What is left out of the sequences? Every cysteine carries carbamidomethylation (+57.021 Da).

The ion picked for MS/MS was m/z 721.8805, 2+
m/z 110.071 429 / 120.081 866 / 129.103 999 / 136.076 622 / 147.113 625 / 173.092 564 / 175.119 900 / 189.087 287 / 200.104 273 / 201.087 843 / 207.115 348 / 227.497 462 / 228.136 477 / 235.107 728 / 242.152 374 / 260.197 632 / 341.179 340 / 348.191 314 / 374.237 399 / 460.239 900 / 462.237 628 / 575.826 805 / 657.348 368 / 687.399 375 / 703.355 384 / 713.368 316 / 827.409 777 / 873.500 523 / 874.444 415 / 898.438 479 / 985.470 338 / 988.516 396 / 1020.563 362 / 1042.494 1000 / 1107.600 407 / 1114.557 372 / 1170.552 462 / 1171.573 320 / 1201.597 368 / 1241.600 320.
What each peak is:
* 120.081 = F immonium
* 129.103 = y_1-H2O
* 147.113 = y_1
* 189.087 = b_2
* 460.239 = y_4
* 687.399 = y_6
* 713.368 = parent-NH3^2
* 873.500 = y_8
* 1020.563 = y_9
* 1107.600 = y_10
Call: STFSFSVVKPSEK (prob. 99%)
Mods: none
Molecular formula: C66H103N15O21
Bonds covered: 7 of 12
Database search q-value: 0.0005
Protein match: Nuclear pore complex protein Nup153 (NUP153, A0A3Q1MAS6)
Residues: 1153-1165
Order not shown by the fragments: S1-T2, S6-V7, V8-K9, P10-E12

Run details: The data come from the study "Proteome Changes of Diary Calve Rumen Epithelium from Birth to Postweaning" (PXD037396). Organism: Bos taurus. Sample conditions: strain: Holstein; material: rumen epithelium. The protein sample was treated with trypsin for digestion. For these measurements the instrument was Q Exactive HF and fragmentation was done by HCD.